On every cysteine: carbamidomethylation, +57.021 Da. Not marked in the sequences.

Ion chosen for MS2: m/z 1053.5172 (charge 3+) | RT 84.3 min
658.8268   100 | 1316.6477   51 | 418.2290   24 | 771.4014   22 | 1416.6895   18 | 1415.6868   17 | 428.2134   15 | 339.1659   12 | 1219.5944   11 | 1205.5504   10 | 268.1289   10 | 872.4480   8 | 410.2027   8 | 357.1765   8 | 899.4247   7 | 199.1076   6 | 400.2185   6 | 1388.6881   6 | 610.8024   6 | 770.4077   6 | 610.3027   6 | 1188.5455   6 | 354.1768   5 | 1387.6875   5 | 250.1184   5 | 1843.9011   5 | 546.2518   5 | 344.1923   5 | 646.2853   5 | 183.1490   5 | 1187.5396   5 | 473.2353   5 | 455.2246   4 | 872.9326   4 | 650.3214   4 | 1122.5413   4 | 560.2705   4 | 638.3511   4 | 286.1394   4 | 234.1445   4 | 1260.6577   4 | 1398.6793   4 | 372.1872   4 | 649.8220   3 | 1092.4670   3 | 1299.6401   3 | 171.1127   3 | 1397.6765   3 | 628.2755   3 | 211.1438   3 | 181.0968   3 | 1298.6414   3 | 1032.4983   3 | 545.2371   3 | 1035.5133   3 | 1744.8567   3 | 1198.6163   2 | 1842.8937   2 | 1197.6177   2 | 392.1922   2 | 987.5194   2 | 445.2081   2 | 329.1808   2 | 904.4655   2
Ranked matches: {"[Acetyl]-MEK[GG]TPEGYLPIPTSAAPPSYTPQQPSSK": "99%"}
Modified residues: acetylation on the N-terminus and a diglycine remnant of ubiquitin on K3
Formula: C140H216N34O47S
Error: +0.6 ppm
Source protein: Uncharacterized protein (A0A0F7SF07)
Location: 1-28
Marked peaks:
234.14,y2
418.23,y4
771.40,y7
872.45,y8
1035.51,y9
1122.54,y10
1219.59,y11
610.30,y11(2+)
1316.65,y12
658.83,y12(2+)
1387.69,y13
545.24,b3
646.29,b4
1092.47,b8
1205.55,b9
1415.69,b11
1842.89,b16
400.22,y4-18
428.21,y8-17(2+)
1298.64,y12-18
649.82,y12-18(2+)
628.28,b4-18
1187.54,b9-18
1397.68,b11-18
171.11,int TP-28
181.10,int TP-18
183.15,int LP-28
199.11,int TP
211.14,int LP
268.13,int PTS-18
286.14,int PTS
344.19,int K[GG]T
354.18,int PQQ
357.18,int PTSA
372.19,int EK[GG]
445.21,int PPSY
455.22,int TPQQ
473.24,int EK[GG]T
546.25,int PPSYT
560.27,int PEGYL
610.80,y11(2+) isotope
650.32,y12-18(2+) isotope
1188.55,b9-18 isotope
1299.64,y12-18 isotope
1388.69,y13 isotope
1398.68,b11-18 isotope
1416.69,b11 isotope
1843.90,b16 isotope

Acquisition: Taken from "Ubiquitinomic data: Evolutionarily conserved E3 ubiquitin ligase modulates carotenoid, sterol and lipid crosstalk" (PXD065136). Sample source (organism): Phaffia rhodozyma. The sample: strain: CBS 6938; material: cells; time: 12 h culture; extract: K-ε-GG ubiquitin remnant peptide enrichment. Protease: trypsin. Data were collected with HCD fragmentation on Q Exactive HF-X.